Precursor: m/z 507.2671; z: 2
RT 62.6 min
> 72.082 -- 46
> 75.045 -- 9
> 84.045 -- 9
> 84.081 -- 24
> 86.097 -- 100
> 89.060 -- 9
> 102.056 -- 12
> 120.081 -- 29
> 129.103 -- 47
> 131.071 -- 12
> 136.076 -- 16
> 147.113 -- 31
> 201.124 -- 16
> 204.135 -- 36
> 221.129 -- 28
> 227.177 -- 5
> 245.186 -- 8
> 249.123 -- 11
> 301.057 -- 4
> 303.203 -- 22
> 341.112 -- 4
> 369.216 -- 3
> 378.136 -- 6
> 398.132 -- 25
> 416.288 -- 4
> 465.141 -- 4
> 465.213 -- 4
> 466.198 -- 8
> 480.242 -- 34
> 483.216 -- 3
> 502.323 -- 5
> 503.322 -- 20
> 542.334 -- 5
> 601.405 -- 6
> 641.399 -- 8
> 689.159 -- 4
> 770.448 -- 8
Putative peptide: [-17.0265]-QDNGLSLVGK [0.99]
Mods: cyclisation to pyroglutamate on the N-terminus
Monoisotopic mass: 1012.5189 Da
Matched intensity: 63%
Species: Plasmodium falciparum
Order not fixed by the main ion series: Q1-N3
Assigned peaks: {"Imm-V": 72.082, "a1": 84.045, "Imm-K-NH3": 84.081, "Imm-L/I": 86.097, "y1-H2O": 129.103, "y1": 147.113, "internal LS": 201.124, "y2": 204.135, "y3": 303.203, "b3": 341.112, "b4": 398.132, "y4": 416.288, "y5": 503.322, "y8-NH3": 770.448}

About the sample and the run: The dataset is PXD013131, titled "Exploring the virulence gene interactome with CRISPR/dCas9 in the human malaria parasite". The sample under study is from Plasmodium falciparum 3D7. Recorded for this sample: strain: 3D7. Digestion enzyme: trypsin. Instrument = Q Exactive HF-X; fragmentation = HCD.